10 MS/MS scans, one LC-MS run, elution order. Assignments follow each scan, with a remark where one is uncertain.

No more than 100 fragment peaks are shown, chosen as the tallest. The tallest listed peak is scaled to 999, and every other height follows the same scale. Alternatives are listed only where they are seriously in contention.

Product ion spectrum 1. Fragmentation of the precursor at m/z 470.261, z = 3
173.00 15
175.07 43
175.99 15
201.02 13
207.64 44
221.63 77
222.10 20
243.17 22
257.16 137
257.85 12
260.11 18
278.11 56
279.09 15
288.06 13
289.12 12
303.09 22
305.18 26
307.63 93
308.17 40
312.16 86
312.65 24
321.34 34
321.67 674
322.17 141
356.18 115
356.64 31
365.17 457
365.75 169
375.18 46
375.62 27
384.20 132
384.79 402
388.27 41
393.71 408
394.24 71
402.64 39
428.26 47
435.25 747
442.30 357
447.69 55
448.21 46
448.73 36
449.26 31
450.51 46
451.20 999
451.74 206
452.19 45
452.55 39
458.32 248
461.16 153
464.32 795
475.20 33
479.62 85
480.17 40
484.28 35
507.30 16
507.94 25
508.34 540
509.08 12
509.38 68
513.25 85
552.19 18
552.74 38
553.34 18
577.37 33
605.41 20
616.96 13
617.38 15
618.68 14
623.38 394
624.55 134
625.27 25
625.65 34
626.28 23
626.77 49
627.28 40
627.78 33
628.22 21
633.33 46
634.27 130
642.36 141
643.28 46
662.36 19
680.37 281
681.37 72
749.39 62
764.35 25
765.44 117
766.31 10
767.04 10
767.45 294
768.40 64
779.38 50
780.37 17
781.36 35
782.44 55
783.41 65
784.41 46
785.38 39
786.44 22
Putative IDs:
1. (tmtpro)-HAESGN(deam)GK(tmtpro) 99%
Peak labels: 257.16 = b2++; 312.16 = y3++; 321.67 = b3++; 356.18 = b4-H2O++; 365.17 = b4++; 384.20 = y5++; 393.71 = b5++; 442.30 = b1; 451.20 = b6++ or y1; 464.32 = precursor-H2O+++; 479.62 = b7++; 484.28 = y7++; 508.34 = y2; 513.25 = b2; 605.41 = y3-H2O; 623.38 = y3; 624.55 = y3 isotope; 642.36 = b3; 643.28 = b3 isotope; 680.37 = y4; 681.37 = y4 isotope; 767.45 = y5

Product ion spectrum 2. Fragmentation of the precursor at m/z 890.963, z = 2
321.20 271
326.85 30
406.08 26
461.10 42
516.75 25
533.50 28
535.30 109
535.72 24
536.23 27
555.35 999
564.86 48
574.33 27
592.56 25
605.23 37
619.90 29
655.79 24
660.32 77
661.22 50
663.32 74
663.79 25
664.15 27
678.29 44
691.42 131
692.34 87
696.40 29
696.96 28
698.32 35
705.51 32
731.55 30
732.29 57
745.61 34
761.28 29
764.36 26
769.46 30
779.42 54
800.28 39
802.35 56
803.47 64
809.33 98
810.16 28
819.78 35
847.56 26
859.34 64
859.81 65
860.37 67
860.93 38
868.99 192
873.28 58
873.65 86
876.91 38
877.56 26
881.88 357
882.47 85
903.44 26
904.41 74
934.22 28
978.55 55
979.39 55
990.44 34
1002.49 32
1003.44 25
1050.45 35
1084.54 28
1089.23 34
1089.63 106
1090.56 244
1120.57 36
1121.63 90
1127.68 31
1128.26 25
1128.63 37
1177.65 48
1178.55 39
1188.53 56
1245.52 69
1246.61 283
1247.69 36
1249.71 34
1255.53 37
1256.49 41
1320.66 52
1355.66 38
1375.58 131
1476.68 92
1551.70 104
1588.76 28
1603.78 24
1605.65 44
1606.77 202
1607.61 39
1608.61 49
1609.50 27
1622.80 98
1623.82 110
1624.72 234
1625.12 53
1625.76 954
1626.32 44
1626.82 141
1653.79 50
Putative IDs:
1. (tmtpro)-TEGVSVTAAGAAGNDR at M+1 90%
Peak labels: 461.10 = y4; 535.30 = b2; 574.33 = b3-H2O; 660.32 = y7; 691.42 = b4; 802.35 = y9; 877.56 = b6; 881.88 = precursor-H2O++; 903.44 = y10; 978.55 = b7; 1002.49 = y11; 1003.44 = y11 isotope; 1089.63 = y12; 1120.57 = b9; 1177.65 = b10; 1178.55 = b10 isotope; 1188.53 = y13; 1245.52 = y14; 1588.76 = b15-NH3

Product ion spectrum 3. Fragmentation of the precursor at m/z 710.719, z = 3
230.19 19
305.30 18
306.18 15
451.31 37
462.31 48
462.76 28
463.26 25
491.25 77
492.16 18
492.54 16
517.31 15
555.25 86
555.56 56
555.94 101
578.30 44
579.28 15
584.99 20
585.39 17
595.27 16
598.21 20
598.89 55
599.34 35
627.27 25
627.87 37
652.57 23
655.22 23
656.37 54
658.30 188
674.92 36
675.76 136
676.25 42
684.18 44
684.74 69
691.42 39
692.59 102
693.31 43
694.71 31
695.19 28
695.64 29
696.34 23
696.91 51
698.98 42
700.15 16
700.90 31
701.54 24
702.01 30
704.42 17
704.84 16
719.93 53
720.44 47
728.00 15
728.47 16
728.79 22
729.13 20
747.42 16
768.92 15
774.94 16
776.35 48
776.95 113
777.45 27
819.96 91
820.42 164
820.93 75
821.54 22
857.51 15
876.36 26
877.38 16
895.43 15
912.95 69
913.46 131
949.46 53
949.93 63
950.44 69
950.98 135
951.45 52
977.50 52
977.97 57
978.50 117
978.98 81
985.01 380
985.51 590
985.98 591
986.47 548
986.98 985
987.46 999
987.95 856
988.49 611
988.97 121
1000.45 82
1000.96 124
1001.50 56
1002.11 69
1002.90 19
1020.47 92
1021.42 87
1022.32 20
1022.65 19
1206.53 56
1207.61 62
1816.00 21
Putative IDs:
1. (tmtpro)-WK(tmtpro)GESGGQISGQMR at M+1 90%
Peak labels: 462.31 = b2++; 555.25 = b4++; 578.30 = y5; 579.28 = y5 isotope; 598.89 = b5++; 691.42 = y6; 719.93 = b8++; 776.35 = b9++; 819.96 = y13++ or b10++; 876.36 = y8; 877.38 = y8 isotope; 978.50 = b13++; 1020.47 = y10; 1206.53 = y12

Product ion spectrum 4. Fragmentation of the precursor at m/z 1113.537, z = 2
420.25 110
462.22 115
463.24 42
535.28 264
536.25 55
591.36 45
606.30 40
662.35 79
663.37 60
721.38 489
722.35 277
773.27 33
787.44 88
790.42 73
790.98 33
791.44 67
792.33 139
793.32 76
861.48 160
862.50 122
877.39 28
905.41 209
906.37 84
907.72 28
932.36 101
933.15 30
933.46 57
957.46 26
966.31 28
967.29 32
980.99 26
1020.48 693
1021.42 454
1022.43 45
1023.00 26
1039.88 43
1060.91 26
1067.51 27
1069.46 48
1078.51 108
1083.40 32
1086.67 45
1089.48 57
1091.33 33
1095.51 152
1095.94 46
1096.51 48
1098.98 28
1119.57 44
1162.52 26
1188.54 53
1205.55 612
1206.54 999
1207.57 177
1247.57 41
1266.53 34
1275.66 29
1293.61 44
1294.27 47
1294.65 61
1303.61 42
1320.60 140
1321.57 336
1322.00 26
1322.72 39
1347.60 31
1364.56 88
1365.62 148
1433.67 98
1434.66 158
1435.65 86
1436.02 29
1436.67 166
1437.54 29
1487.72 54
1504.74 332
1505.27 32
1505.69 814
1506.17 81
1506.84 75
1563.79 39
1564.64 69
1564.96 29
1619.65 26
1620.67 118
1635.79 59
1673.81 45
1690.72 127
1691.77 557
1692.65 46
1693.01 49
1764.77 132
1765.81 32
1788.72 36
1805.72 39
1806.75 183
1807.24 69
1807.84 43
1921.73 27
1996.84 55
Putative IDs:
1. (tmtpro)-DDADALDSWAAQ(deam)AETSVR 65%
2. (tmtpro)-DDADALDSWAAQAETSVR at M+1 25%
Deamidation and a 13C precursor both add about 1 Da.
Peak labels, assuming the first: 420.25 = b1; 462.22 = y4; 463.24 = y4 isotope; 535.28 = b2; 536.25 = b2 isotope; 591.36 = y5; 606.30 = b3; 662.35 = y6; 721.38 = b4; 722.35 = b4 isotope; 773.27 = y7-H2O; 792.33 = b5; 793.32 = b5 isotope; 877.39 = a6; 905.41 = b6; 906.37 = b6 isotope; 1020.48 = b7; 1021.42 = b7 isotope; 1089.48 = b8-H2O; 1119.57 = y10; 1188.54 = y11-H2O; 1206.54 = y11; 1207.57 = y11 isotope; 1275.66 = b9-H2O; 1293.61 = b9; 1303.61 = y12-H2O; 1321.57 = y12; 1364.56 = b10; 1434.66 = y13; 1435.65 = b11; 1487.72 = y14-H2O; 1505.69 = y14; 1564.64 = b12; 1620.67 = y15; 1635.79 = b13; 1673.81 = y16-H2O; 1691.77 = y16; 1692.65 = y16 isotope; 1764.77 = b14; 1765.81 = b14 isotope; 1788.72 = y17-H2O; 1806.75 = y17

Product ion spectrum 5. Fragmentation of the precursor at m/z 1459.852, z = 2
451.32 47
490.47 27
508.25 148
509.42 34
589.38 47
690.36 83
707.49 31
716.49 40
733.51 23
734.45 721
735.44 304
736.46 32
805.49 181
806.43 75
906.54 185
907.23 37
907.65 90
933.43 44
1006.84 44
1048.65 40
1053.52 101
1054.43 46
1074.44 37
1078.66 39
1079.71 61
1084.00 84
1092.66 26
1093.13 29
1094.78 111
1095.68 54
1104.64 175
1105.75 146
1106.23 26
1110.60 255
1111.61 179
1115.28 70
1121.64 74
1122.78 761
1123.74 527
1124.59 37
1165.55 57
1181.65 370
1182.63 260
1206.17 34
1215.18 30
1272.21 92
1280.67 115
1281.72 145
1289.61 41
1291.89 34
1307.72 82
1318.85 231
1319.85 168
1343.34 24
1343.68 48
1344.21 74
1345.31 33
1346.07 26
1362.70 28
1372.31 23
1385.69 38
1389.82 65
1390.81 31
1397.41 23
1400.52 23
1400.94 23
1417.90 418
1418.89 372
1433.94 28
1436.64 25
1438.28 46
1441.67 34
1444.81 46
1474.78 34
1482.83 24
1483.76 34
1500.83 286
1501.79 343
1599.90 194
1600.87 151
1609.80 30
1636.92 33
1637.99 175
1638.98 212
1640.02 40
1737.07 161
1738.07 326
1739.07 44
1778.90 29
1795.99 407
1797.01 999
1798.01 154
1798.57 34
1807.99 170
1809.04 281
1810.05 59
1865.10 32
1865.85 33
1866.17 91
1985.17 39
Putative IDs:
1. (tmtpro)-ANVTK(tmtpro)PVVGYVAGFTAPEGK(tmtpro) at M+1 99%
Peak labels: 451.32 = y1; 508.25 = y2; 509.42 = y2 isotope; 589.38 = b3; 690.36 = b4; 716.49 = y4-H2O; 734.45 = y4; 735.44 = y4 isotope; 805.49 = y5; 806.43 = y5 isotope; 906.54 = y6; 1053.52 = y7; 1054.43 = y7 isotope; 1094.78 = a5; 1104.64 = b5-H2O; 1110.60 = y8; 1111.61 = y8 isotope; 1122.78 = b5; 1123.74 = b5 isotope; 1181.65 = y9; 1182.63 = y9 isotope; 1272.21 = y19++; 1280.67 = y10; 1318.85 = b7; 1319.85 = b7 isotope; 1389.82 = a8; 1400.94 = b8-NH3; 1417.90 = b8; 1418.89 = b8 isotope; 1482.83 = y12-H2O; 1483.76 = y12-NH3; 1500.83 = y12; 1599.90 = y13; 1600.87 = y13 isotope; 1637.99 = b10; 1638.98 = b10 isotope; 1737.07 = b11; 1778.90 = y15-NH3; 1795.99 = y15; 1807.99 = b12; 1865.10 = b13

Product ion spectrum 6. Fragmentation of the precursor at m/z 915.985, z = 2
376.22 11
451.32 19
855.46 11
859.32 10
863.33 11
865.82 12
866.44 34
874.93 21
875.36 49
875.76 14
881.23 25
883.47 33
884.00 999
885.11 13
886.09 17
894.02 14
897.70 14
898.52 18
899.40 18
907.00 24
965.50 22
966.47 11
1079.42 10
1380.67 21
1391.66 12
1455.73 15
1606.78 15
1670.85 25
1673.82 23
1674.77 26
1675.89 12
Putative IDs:
1. (tmtpro)-ATM(ox)LEVLGEDYIR at M+1 45%
Peak labels: 451.32 = y3; 866.44 = b5; 965.50 = b6; 966.47 = b6 isotope

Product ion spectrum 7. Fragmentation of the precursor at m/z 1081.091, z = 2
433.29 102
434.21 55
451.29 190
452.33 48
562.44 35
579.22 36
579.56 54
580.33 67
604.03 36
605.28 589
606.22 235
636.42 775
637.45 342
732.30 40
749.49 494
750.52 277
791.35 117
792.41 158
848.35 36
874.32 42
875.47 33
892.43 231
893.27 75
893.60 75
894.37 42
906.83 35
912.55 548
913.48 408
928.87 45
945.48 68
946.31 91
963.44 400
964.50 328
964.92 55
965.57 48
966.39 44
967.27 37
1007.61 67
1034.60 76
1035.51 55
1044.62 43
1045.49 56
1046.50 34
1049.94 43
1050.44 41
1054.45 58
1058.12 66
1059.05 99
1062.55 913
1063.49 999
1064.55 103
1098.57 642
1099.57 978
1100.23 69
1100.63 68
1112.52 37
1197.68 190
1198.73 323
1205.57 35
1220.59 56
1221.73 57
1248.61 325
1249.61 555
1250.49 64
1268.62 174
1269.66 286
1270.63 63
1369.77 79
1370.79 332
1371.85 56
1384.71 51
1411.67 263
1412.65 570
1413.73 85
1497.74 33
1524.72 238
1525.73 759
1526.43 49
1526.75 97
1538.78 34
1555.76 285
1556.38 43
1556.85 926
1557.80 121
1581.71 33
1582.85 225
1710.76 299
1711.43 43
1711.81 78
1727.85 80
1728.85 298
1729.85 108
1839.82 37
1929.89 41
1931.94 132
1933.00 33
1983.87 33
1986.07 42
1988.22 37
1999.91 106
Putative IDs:
1. (tmtpro)-QGDWTAVWYLGQK(tmtpro) at M+1 99%
Peak labels: 433.29 = b1; 451.29 = y1; 452.33 = y1 isotope; 579.22 = y2; 605.28 = b3; 606.22 = b3 isotope; 636.42 = y3; 637.45 = y3 isotope; 749.49 = y4; 750.52 = y4 isotope; 791.35 = b4; 874.32 = b5-H2O; 892.43 = b5; 893.27 = b5 isotope; 912.55 = y5; 913.48 = y5 isotope; 945.48 = b6-H2O; 963.44 = b6; 1034.60 = a7; 1044.62 = b7-H2O; 1045.49 = b7-NH3; 1046.50 = b7-NH3 isotope; 1062.55 = b7; 1098.57 = y6; 1197.68 = y7; 1220.59 = a8; 1248.61 = b8; 1268.62 = y8; 1369.77 = y9; 1411.67 = b9; 1524.72 = b10; 1538.78 = y10-NH3; 1555.76 = y10; 1581.71 = b11; 1710.76 = y12-NH3; 1727.85 = y12

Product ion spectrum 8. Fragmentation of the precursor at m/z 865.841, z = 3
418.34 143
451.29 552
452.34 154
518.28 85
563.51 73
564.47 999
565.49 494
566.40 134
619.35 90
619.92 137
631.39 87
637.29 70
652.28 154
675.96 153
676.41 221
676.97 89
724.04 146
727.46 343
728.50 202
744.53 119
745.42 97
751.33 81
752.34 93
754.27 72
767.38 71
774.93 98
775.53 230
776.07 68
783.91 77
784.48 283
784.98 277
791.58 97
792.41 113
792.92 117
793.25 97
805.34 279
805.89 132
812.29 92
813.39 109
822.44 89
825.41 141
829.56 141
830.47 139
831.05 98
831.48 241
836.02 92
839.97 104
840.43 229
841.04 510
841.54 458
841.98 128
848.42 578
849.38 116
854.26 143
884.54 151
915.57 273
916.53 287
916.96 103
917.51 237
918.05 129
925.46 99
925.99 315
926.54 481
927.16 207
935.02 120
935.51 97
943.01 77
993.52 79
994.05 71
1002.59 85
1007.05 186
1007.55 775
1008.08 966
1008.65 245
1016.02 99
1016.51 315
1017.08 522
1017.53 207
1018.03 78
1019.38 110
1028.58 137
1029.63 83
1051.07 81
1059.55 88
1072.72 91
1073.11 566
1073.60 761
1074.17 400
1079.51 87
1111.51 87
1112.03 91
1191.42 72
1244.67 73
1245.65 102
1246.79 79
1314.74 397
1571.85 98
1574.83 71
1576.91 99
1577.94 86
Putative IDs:
1. (tmtpro)-LHVIIGDANLSEISTYLK(tmtpro) at M+1 60%
2. (tmtpro)-LHVIIGDAN(deam)LSEISTYLK(tmtpro) 35%
Deamidation and a 13C precursor both add about 1 Da.
Peak labels, assuming the first: 418.34 = b1; 451.29 = y1; 452.34 = y1 isotope; 564.47 = y2; 565.49 = y2 isotope; 619.35 = b9++; 675.96 = b10++; 727.46 = y3; 728.50 = y3 isotope; 767.38 = b4; 783.91 = b12++; 829.56 = y12++; 840.43 = b13++; 915.57 = y5; 935.02 = b15++; 1016.51 = b16++; 1028.58 = y6; 1029.63 = y6 isotope; 1072.72 = b17++; 1244.67 = y8

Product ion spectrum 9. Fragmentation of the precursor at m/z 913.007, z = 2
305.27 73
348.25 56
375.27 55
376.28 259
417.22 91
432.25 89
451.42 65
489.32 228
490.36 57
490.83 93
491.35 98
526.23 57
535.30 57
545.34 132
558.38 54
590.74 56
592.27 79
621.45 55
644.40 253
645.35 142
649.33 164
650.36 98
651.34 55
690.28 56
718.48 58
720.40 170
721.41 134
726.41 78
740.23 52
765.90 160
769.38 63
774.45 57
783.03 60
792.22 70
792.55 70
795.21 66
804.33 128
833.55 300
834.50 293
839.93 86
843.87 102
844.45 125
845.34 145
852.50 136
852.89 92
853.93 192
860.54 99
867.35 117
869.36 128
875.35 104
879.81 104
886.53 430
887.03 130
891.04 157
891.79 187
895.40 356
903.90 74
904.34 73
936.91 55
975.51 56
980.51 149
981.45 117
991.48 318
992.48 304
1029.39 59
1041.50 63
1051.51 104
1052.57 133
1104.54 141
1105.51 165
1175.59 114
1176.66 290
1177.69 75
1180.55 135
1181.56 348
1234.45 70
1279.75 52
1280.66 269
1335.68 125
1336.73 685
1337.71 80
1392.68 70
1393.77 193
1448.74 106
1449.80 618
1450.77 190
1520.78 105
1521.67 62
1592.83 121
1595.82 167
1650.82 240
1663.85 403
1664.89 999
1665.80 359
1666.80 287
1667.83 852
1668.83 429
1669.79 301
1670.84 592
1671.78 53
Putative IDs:
1. (tmtpro)-ALC(cam)AIFAEVLGAER at M+1 99%
Peak labels: 348.25 = a1; 375.27 = y3; 376.28 = b1; 432.25 = y4; 489.32 = b2; 490.36 = b2 isotope; 545.34 = y5; 621.45 = a3; 644.40 = y6; 645.35 = y6 isotope; 649.33 = b3; 720.40 = b4; 833.55 = b5; 844.45 = y8; 980.51 = b6; 981.45 = b6 isotope; 991.48 = y9; 1051.51 = b7; 1104.54 = y10; 1175.59 = y11; 1180.55 = b8; 1279.75 = b9; 1335.68 = y12; 1392.68 = b10; 1448.74 = y13; 1449.80 = b11; 1450.77 = b11 isotope; 1520.78 = b12; 1521.67 = b12 isotope

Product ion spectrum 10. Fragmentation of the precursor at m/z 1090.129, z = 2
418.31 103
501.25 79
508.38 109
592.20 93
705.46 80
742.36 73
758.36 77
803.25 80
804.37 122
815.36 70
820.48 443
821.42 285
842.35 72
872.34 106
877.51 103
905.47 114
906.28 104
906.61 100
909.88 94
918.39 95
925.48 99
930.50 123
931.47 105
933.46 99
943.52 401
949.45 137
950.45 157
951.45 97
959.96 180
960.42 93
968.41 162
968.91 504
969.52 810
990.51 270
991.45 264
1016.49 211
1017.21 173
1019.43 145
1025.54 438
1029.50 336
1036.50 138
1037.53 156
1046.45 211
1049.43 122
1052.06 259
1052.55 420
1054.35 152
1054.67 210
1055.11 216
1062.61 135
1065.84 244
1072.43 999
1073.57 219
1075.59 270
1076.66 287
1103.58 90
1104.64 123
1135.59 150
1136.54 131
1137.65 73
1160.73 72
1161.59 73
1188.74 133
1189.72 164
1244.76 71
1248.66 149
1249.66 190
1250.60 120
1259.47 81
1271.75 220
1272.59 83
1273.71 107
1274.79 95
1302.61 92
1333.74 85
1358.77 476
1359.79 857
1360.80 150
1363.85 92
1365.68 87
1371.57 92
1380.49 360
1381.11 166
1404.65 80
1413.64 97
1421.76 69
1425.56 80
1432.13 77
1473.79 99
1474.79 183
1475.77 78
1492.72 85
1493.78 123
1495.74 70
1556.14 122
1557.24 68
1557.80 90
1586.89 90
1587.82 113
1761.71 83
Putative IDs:
1. (tmtpro)-SAELDGLIGLFANTLALR at M+1 90%
Peak labels: 592.20 = b3; 705.46 = b4; 758.36 = y7; 820.48 = b5; 821.42 = b5 isotope; 877.51 = b6; 905.47 = y8; 990.51 = b7; 1075.59 = y10 or a8; 1103.58 = b8; 1160.73 = b9; 1188.74 = y11; 1273.71 = b10; 1274.79 = b10 isotope; 1358.77 = y13; 1473.79 = y14; 1586.89 = y15; 1587.82 = b13-H2O

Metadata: Species sampled: Streptomyces formicae. The sample: material: whole-cell biomass; medium: SFM agar; time: 5 days growth. Enzymatic digestion was performed using trypsin. The peptide ions were fragmented by CID; the mass spectrometer was Orbitrap Eclipse. MS2 resolution: low (0.5 m/z tolerance).